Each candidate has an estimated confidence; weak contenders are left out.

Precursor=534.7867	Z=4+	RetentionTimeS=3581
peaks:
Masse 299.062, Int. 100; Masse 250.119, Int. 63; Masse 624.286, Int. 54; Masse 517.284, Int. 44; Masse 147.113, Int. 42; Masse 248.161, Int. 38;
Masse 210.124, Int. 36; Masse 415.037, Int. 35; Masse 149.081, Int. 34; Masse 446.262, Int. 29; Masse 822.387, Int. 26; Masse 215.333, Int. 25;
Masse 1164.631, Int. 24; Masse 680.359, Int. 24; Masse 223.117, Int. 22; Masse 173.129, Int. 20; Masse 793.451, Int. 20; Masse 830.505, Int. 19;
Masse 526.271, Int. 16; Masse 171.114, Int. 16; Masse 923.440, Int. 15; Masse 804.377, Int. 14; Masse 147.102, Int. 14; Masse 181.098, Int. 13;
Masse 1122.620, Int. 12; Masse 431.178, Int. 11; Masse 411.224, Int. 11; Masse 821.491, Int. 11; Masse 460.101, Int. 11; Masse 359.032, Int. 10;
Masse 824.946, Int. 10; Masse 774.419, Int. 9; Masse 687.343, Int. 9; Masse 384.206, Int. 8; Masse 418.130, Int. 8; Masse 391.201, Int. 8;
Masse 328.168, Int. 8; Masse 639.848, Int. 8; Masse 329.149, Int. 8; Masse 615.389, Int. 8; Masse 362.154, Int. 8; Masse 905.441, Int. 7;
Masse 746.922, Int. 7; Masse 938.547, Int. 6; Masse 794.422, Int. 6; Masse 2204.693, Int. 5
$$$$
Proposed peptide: NYIPTFVHPEHSVQNLLK [90%]
Modified residues: none
Monoisotopic mass: 2135.1164 Da
Intensity explained: 20%
Bonds covered: 7 of 17
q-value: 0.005
Protein: Succinyl-CoA ligase, putative (PF3D7_1437700, Q8IL89)
Location: 464-481
Organism: Plasmodium falciparum
Fragment matches: 147.113 y1 | 250.119 a2 | 391.201 b3 | 526.271 b9-H2O++ | 615.389 y5 | 774.419 y13++ | 824.946 y14++ | 938.547 y8 | 1164.631 y10

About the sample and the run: The sample derives from Plasmodium falciparum 3D7. Conditions of this sample: strain: 3D7. The protease used was trypsin. Data were collected with HCD fragmentation on Q Exactive HF-X.